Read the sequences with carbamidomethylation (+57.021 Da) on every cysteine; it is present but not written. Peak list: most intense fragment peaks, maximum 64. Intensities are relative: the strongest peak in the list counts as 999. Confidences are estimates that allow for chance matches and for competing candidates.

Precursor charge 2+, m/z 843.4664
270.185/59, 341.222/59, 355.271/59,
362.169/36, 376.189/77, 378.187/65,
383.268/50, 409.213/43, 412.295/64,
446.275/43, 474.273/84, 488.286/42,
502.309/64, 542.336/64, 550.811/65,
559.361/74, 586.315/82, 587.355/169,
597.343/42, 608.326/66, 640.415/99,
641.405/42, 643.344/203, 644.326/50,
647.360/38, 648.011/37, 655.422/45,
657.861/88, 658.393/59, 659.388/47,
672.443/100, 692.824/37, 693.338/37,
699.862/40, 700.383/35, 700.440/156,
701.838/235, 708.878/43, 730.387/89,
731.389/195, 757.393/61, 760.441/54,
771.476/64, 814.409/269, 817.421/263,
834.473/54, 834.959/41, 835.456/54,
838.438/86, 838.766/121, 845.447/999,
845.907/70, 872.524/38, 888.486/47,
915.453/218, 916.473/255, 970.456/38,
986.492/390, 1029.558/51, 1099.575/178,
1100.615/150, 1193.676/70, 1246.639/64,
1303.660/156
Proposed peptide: LGVLGFLATGNGPNDIK
Confidence in the match: very high, 99%
Close rivals: none close
PTMs: none | Calculated mass: 1684.9148 Da | Precursor error: +2.0 ppm | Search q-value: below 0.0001 | Residues whose order the peaks leave open: L1-V3, P13-K17
Annotation: {"986.492": "y10", "814.409": "y8", "915.453": "y9", "643.344": "y6", "1099.575": "y11", "587.355": "b6", "700.440": "b7", "1303.660": "y13", "1100.615": "b12", "672.443": "a7", "586.315": "y5", "559.361": "a6", "1246.639": "y12", "771.476": "b8", "757.393": "y7", "355.271": "a4", "270.185": "b3", "834.473": "parent-H2O++", "835.456": "parent-NH3++ iso1", "383.268": "b4", "708.878": "y14++", "834.959": "parent-NH3++", "699.862": "y14-H2O++", "872.524": "b9"}

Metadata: Taxonomy: Adineta vaga. The sample: material: whole animal soluble protein extract. Peptides were generated by digestion with trypsin. Data were collected on timsTOF Pro.